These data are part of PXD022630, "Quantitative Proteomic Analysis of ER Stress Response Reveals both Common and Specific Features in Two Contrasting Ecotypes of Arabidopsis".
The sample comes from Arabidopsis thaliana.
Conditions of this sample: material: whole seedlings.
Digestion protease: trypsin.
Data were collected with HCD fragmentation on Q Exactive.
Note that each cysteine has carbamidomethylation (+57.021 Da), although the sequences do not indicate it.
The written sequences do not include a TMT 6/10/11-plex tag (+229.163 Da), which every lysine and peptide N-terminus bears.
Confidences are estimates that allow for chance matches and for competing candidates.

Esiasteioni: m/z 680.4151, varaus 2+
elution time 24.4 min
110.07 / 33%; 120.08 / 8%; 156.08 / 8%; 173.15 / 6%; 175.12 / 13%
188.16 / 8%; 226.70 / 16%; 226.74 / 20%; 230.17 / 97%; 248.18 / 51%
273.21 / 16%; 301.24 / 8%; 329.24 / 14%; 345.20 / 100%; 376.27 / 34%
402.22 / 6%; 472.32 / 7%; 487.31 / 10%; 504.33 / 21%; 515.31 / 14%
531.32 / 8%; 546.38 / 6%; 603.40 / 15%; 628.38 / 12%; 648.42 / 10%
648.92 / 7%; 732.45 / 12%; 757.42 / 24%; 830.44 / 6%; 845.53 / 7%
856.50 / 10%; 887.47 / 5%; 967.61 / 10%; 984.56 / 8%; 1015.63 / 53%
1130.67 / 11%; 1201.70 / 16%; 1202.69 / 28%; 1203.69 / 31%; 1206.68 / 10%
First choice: N(+0.98)GLLEVQK - 99%
Formula: C55[13C]8H108N12[15N]2O18 | Calculated monoisotopic mass: 1358.8175 Da | Error: -1.4 ppm | Cleavages seen: 7 of 7 | Residues the ladder does not order: none
Ions assigned:
110.07 / 33% = ?; 120.08 / 8% = ?; 156.08 / 8% = ?; 173.15 / 6% = ?; 175.12 / 13% = ?
188.16 / 8% = ?; 226.70 / 16% = ?; 226.74 / 20% = ?; 230.17 / 97% = whole tag; 248.18 / 51% = ?
273.21 / 16% = ?; 301.24 / 8% = ?; 329.24 / 14% = ?; 345.20 / 100% = b1; 376.27 / 34% = y1
402.22 / 6% = b2; 472.32 / 7% = ?; 487.31 / 10% = a3; 504.33 / 21% = y2; 515.31 / 14% = b3
531.32 / 8% = ?; 546.38 / 6% = ?; 603.40 / 15% = y3; 628.38 / 12% = b4; 648.42 / 10% = ?
648.92 / 7% = ?; 732.45 / 12% = y4; 757.42 / 24% = b5; 830.44 / 6% = ?; 845.53 / 7% = y5
856.50 / 10% = b6; 887.47 / 5% = ?; 967.61 / 10% = ?; 984.56 / 8% = b7; 1015.63 / 53% = y7
1130.67 / 11% = ?; 1201.70 / 16% = ?; 1202.69 / 28% = ?; 1203.69 / 31% = ?; 1206.68 / 10% = ?